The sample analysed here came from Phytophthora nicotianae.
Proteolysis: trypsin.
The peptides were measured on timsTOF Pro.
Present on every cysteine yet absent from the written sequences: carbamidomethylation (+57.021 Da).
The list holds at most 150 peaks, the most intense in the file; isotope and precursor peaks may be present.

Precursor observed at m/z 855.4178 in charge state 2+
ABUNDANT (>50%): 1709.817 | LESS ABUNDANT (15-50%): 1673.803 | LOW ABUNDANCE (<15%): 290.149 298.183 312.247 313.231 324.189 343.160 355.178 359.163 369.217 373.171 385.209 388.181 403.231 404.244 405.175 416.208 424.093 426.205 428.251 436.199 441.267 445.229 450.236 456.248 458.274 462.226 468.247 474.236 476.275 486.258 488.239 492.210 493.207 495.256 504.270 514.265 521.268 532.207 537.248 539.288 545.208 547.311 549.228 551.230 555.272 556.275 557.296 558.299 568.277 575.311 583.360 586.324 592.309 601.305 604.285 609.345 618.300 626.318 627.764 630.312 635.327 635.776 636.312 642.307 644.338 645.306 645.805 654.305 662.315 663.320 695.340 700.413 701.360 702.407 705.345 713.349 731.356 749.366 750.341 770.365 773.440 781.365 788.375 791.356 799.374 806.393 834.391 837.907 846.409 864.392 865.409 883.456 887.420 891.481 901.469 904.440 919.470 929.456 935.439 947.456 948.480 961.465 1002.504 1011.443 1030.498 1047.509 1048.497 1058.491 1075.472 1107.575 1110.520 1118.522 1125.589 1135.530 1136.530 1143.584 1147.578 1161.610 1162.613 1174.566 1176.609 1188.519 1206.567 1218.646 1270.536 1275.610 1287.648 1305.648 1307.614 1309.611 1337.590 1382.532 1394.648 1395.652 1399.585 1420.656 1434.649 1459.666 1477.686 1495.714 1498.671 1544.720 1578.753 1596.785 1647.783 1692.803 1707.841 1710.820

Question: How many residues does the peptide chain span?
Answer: It has 17 residues.

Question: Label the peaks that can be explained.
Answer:
- 290.149: y2
- 405.175: y3
- 492.210: y4
- 549.228: y5
- 662.315: y6
- 791.356: y7
- 904.440: y8
- 961.465: y9
- 1048.497: y10
- 1135.530: y11
- 568.277: y11^2
- 1206.567: y12
- 1307.614: y13
- 654.305: y13^2
- 1394.648: y14
- 1495.714: y15
- 504.270: b5
- 575.311: b6
- 749.366: b8
- 806.393: b9
- 919.470: b10
- 1161.610: b12
- 1218.646: b13
- 1305.648: b14
- 532.207: y5-NH3
- 887.420: y8-NH3
- 645.306: y13-H2O^2
- 1477.686: y15-H2O
- 1578.753: y16-H2O
- 298.183: b3-H2O
- 385.209: b4-H2O
- 486.258: b5-H2O
- 557.296: b6-H2O
- 644.338: b7-H2O
- 731.356: b8-H2O
- 788.375: b9-H2O
- 901.469: b10-H2O
- 1030.498: b11-H2O
- 1143.584: b12-H2O
- 1287.648: b14-H2O
- 476.275: a5
- 547.311: a6
- 891.481: a10
- 846.409: prec-H2O^2
- 373.171: internal LGSD
- 558.299: b6-H2O isotope
- 645.805: y13-H2O^2 isotope
- 663.320: y6 isotope
- 1136.530: y11 isotope
- 1162.613: b12 isotope
- 1395.652: y14 isotope

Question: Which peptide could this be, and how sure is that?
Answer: {"LTTSTASSGLQ(deam)LGSDDR": "99%"}

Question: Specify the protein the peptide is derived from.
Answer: Peptidase M16 N-terminal domain-containing protein (L914_15125, W2MSX5), residues 49 to 65 (not unique: other genes encoding it, 3).

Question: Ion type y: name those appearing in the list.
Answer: y2, y3, y4, y5, y6, y7, y8, y9, y10, y11, y12, y13, y14 and y15.